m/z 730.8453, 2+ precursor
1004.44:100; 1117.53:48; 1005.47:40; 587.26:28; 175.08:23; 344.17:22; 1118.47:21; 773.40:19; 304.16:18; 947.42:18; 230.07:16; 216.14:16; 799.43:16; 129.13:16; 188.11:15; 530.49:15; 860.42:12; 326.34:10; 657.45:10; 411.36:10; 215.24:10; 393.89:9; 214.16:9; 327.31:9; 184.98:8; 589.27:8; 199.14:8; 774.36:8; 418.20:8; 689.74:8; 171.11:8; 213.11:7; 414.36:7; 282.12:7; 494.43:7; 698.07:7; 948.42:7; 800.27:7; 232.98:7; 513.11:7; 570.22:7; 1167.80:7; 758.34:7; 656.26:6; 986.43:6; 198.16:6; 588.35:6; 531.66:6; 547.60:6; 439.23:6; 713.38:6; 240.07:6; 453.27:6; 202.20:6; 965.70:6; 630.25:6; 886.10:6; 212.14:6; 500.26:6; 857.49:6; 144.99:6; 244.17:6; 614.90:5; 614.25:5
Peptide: NTQIGSSWGPEER (confidence 99%)
Chemical formula: C61H93N19O23 | Precursor error: +4.7 ppm | Protein match: Galectin (LGALS9, A0A0B8RTI7) | Position in protein: 248-260 | Neutral mass: 1459.676 Da | Order taken from the database: N1-T2, G9-E11
Marked peaks: 175.08: y1 | 304.16: y2 | 587.26: y5 | 773.40: y6 | 860.42: y7 | 947.42: y8 | 1004.44: y9 | 1117.53: y10 | 216.14: b2 | 344.17: b3 | 570.22: y5-NH3 | 986.43: y9-H2O | 198.16: b2-H2O | 199.14: b2-NH3 | 439.23: b4-H2O | 857.49: b8-NH3 | 188.11: a2 | 588.35: y5 13C | 774.36: y6 13C | 948.42: y8 13C | 1005.47: y9 13C | 1118.47: y10 13C

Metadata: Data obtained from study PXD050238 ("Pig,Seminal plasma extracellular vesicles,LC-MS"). The sample originates from Sus scrofa domesticus. The sample: strain: Yorkshire; material: seminal plasma extracellular vesicles; extract: ultracentrifugation-isolated vesicles, urea lysis, FASP trypsin digest. Cleaved with trypsin. Instrument used: Orbitrap Fusion. Fragmentation used: HCD. Fragment masses are of low resolution, good to about 0.5 m/z.